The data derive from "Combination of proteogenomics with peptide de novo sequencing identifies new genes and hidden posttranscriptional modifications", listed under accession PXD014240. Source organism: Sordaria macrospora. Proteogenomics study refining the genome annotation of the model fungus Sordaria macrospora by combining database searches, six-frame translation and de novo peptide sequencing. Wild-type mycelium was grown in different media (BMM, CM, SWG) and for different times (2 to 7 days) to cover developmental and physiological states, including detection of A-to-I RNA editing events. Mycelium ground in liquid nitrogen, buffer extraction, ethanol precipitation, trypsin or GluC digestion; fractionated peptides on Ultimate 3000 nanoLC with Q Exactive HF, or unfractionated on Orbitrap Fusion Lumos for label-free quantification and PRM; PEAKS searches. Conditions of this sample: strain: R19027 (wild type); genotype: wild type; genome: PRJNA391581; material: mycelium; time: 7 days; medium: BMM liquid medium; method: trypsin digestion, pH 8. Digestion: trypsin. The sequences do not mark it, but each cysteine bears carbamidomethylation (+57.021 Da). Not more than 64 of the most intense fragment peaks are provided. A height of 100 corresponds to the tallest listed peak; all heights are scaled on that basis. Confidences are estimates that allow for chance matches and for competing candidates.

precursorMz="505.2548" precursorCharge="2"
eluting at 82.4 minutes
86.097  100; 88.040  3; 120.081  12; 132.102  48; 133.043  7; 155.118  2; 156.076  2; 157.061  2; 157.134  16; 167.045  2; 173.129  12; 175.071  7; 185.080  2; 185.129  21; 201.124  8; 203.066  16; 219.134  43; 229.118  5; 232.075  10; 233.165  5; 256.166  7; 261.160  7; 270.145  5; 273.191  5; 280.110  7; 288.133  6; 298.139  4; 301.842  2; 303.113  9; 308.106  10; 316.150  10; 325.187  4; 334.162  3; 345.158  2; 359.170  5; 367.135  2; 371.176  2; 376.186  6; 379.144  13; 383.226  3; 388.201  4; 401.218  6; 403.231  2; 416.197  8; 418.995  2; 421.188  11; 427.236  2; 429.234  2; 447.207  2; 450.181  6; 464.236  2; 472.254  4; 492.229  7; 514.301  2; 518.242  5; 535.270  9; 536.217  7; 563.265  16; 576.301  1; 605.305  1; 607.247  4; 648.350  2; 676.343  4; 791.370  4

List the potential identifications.
1. LAACFLDSL: 0.99

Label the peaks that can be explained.
| m/z | ion |
|---|---|
| 132.102 | y1 |
| 219.134 | y2 |
| 334.162 | y3 |
| 185.129 | b2 |
| 256.166 | b3 |
| 416.197 | b4 |
| 563.265 | b5 |
| 676.343 | b6 |
| 791.370 | b7 |
| 201.124 | y2-H2O |
| 316.150 | y3-H2O |
| 429.234 | y4-H2O |
| 576.301 | y5-H2O |
| 157.134 | a2 |
| 388.201 | a4 |
| 535.270 | a5 |
| 648.350 | a6 |
| 175.071 | internal DS-CO |
| 203.066 | internal DS |
| 229.118 | internal LD |
| 232.075 | internal AC |
| 233.165 | internal FL-CO |
| 261.160 | internal FL |
| 280.110 | internal CF-CO |
| 303.113 | internal AAC |
| 308.106 | internal CF |
| 376.186 | internal FLD |
| 379.144 | internal ACF |
| 421.188 | internal CFL |
| 450.181 | internal AACF |
| 492.229 | internal ACFL |
| 536.217 | internal CFLD |
| 86.097 | Imm-L/I |
| 88.040 | Imm-D |
| 120.081 | Imm-F |
| 133.043 | Imm-C(cam) |

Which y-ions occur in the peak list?
y1, y2 and y3.

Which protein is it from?
Alpha-1,4 glucan phosphorylase (SMACR_09126, A0A8S8ZGG3), residues 192 to 200.

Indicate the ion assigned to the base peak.
That peak, m/z 86.097, is Imm-L/I: the immonium ion of leucine or isoleucine.